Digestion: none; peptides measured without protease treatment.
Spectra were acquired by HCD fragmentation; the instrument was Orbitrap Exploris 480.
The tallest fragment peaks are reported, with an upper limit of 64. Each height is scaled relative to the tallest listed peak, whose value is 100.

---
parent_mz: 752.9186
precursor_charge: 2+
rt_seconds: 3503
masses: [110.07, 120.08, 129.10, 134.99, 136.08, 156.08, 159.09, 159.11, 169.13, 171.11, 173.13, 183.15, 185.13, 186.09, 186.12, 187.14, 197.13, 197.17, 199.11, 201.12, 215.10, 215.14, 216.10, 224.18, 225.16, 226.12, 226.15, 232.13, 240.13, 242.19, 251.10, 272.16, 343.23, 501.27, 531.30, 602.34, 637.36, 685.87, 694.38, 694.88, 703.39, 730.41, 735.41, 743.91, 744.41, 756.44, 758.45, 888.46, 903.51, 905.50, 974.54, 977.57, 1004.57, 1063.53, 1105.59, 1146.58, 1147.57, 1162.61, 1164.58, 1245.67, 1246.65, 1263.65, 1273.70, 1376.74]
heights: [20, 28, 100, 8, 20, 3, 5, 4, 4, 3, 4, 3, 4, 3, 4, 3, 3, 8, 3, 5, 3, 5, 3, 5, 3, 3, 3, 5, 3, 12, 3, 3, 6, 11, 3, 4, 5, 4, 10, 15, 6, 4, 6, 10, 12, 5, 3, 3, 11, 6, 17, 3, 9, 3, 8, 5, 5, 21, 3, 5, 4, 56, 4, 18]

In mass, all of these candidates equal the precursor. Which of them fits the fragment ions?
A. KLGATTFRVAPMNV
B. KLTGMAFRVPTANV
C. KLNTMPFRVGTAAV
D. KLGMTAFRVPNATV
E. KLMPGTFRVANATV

KLTGMAFRVPTANV, candidate B.

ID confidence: 99%
Annotated peaks: 120.08: imm F, 169.13: internal VP-CO, 171.11: internal PT-CO, 186.09: internal AN, 187.14: internal LT-CO, 197.13: internal VP, 199.11: internal PT, 215.10: y2-NH3+, 215.14: internal LT, 224.18: b2-H2O+, 225.16: b2-NH3+, 232.13: y2+, 242.19: b2+, 272.16: internal LTG, 343.23: b3+, 501.27: y5+, 531.30: b5+, 602.34: b6+, 637.36: b12++, 685.87: b13-NH3++, 694.38: b13++, 743.91: p-H2O++, 744.41: p-NH3++, 756.44: y7+, 903.51: y8+, 905.50: b8+, 974.54: y9+, 1004.57: b9+, 1105.59: y10+, 1162.61: y11+, 1263.65: y12+, 1273.70: b12+, 1376.74: y13+